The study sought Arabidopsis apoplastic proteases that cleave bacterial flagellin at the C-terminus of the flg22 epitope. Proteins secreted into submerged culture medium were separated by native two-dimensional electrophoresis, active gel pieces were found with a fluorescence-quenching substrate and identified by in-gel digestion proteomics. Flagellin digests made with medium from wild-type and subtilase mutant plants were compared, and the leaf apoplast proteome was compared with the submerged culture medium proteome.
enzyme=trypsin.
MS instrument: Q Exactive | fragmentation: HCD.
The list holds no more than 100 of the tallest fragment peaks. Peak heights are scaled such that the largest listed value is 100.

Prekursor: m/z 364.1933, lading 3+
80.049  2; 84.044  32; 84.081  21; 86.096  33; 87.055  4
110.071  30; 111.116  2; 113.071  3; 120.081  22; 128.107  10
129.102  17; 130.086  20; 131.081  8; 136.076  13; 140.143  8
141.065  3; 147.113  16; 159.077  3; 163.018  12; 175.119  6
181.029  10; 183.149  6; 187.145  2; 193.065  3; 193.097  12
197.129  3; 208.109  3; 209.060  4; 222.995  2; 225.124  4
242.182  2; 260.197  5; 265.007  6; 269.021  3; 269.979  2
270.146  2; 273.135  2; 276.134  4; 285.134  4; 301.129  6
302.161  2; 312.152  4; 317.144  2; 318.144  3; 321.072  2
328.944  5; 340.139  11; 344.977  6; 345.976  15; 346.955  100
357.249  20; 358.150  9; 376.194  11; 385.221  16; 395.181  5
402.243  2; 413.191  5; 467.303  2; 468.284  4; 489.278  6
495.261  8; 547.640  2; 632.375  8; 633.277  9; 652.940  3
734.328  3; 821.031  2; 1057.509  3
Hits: {"TGYHFQPLK": "firm, 99%"}
Chemical formula: C52H75N13O13; Monoisotopic mass: 1089.5607 Da; Share of listed intensity explained: 48%; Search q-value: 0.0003; Residues whose order the peaks leave open: F5-Q6
Assigned peaks: {"immonium Q-NH3": 84.044, "immonium K-NH3": 84.081, "immonium L/I": 86.096, "immonium H": 110.071, "immonium F": 120.081, "y1-H2O": 129.102, "y1-NH3": 130.086, "a2": 131.081, "immonium Y": 136.076, "b2-H2O": 141.065, "y1": 147.113, "b2": 159.077, "y2": 260.197, "y3": 357.249, "GYH internal": 358.150, "y6++": 385.221, "HFQ internal": 413.191, "y4-NH3": 468.284, "y8++": 495.261, "y5": 632.375, "b6": 734.328}